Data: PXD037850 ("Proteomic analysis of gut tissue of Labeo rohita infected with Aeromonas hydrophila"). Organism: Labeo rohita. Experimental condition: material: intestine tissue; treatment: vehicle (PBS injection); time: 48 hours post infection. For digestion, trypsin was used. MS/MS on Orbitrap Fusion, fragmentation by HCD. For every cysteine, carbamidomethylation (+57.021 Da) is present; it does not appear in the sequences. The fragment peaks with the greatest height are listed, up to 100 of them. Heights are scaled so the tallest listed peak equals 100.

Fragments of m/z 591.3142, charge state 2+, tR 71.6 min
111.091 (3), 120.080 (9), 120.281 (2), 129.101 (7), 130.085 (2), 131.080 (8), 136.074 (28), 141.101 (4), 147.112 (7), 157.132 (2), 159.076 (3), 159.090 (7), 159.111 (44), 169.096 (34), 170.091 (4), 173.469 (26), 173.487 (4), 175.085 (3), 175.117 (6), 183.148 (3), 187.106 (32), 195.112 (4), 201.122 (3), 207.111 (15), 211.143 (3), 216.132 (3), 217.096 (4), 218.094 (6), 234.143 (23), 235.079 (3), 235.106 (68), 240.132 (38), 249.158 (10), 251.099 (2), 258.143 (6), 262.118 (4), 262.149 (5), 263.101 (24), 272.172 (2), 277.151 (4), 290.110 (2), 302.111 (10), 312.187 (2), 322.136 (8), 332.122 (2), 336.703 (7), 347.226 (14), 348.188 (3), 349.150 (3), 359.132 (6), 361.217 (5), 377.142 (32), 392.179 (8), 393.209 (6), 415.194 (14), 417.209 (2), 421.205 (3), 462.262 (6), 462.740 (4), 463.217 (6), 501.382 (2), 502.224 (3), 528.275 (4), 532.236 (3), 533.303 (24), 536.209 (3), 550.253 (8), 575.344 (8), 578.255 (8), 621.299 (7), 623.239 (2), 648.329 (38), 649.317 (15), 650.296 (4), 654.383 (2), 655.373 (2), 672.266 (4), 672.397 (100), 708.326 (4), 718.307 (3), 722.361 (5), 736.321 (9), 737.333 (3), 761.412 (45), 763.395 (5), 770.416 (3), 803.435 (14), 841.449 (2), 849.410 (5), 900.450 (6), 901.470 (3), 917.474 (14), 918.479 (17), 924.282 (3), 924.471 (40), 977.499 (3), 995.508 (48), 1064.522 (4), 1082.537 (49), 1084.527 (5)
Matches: {"VSAYIDWISK": "high"}
Backbone bonds with an ion: 9 of 9
Protein: pancreatic elastase II (ROHU_014835, A0A498NRA9)
Protein's organism: Labeo rohita
Order taken from the database: none
Annotated peaks:
129.101  y1-H2O
130.085  y1-NH3
131.080  internal-SA-CO
136.074  Y immonium
147.112  y1
159.076  internal-SA
159.090  W immonium
159.111  a2
169.096  b2-H2O
187.106  b2
201.122  internal-IS
207.111  internal-AY-CO
216.132  y2-H2O
234.143  y2
235.106  internal-AY
240.132  b3-H2O
249.158  internal-YI-CO
258.143  b3
277.151  internal-YI
302.111  internal-DW
322.136  internal-SAY
347.226  y3
348.188  internal-AYI
392.179  internal-YID
393.209  a4
415.194  internal-IDW
421.205  b4
462.740  y7^2
463.217  internal-AYID
502.224  internal-DWIS
528.275  internal-IDWI
533.303  y4
578.255  internal-YIDW
648.329  y5
649.317  b6
761.412  y6
924.471  y7
977.499  y8-H2O
995.508  y8
1064.522  y9-H2O
1082.537  y9